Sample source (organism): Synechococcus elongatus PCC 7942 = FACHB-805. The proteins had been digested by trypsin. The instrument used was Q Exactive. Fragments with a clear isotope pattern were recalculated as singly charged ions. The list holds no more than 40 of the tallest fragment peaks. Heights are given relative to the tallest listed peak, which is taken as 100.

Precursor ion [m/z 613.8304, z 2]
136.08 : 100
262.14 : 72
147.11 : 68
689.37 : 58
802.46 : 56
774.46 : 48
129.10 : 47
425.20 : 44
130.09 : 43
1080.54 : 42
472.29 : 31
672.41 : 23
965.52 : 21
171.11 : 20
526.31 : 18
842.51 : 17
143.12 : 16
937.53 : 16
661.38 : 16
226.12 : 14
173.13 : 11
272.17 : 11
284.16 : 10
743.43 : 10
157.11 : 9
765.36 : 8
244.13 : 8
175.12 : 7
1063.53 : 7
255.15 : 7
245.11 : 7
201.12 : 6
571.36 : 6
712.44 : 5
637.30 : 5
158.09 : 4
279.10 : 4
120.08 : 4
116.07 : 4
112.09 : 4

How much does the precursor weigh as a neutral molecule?
Result 1225.646 Da; calc: (m/z − 1.00728) × 2.

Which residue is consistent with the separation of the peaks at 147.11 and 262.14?
Taking the difference yields 115.03, in agreement with aspartate (D), residue mass 115.03.

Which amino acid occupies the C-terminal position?
Lysine (K)

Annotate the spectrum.
112.09 -> Imm-R-NH3; 129.10 -> y1-H2O; 130.09 -> y1-NH3; 136.08 -> Imm-Y; 143.12 -> int(LG-CO); 147.11 -> y1; 171.11 -> int(LG); 244.13 -> y2-H2O; 245.11 -> y2-NH3; 255.15 -> b5-NH3^2+; 262.14 -> y2; 279.10 -> int(YD); 425.20 -> y3; 526.31 -> b5; 661.38 -> a6; 689.37 -> b6; 774.46 -> a7; 802.46 -> b7; 937.53 -> a8; 965.52 -> b8; 1063.53 -> b9-NH3; 1080.54 -> b9

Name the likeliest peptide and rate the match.
1. RQALGYIYDK (99%)